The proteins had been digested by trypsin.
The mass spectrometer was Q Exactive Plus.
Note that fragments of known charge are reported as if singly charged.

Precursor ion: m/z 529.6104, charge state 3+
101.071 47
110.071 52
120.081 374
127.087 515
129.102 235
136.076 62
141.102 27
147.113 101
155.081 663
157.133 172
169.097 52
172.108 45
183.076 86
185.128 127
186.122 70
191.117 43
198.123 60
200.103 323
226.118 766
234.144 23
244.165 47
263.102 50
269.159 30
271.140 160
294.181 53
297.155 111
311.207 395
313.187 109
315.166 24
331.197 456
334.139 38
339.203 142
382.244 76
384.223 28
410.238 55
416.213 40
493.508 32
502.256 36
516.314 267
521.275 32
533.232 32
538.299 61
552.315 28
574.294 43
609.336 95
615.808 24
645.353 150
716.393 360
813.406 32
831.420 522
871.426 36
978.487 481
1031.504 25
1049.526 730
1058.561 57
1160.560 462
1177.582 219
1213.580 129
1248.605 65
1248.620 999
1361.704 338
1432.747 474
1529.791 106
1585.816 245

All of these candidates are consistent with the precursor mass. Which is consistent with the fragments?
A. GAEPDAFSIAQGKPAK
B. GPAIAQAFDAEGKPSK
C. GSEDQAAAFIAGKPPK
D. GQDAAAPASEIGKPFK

GPAIAQAFDAEGKPSK (B). The counts of b and y ions that match are 2 for A, 22 for B, 3 for C and 3 for D.

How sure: 99%
Explained peaks:
mz,ion
101.07,immonium Q
120.08,immonium F
127.09,a2
129.10,y1-H2O
141.10,internal PA-CO
147.11,y1
155.08,b2
157.13,internal AI-CO
169.10,internal PA
172.11,internal AQ-CO
185.13,internal AI
186.12,internal GK
198.12,a3
200.10,internal AQ
226.12,b3
234.14,y2
263.10,internal FD
271.14,internal AQA
297.16,internal EGK-H2O
311.21,a4
313.19,y3-H2O
315.17,internal EGK
331.20,y3
334.14,internal AFD
339.20,b4
382.24,a5
384.22,internal AIAQ
410.24,b5
416.21,y8(2+)
516.31,y5
521.28,b6-NH3
538.30,b6
552.32,internal PAIAQA
609.34,b7
615.81,y12-H2O(2+)
645.35,y6
716.39,y7
813.41,y8-H2O
831.42,y8
871.43,b9
978.49,y9
1049.53,y10
1160.56,y11-NH3
1177.58,y11
1248.62,y12
1361.70,y13
1432.75,y14
1529.79,y15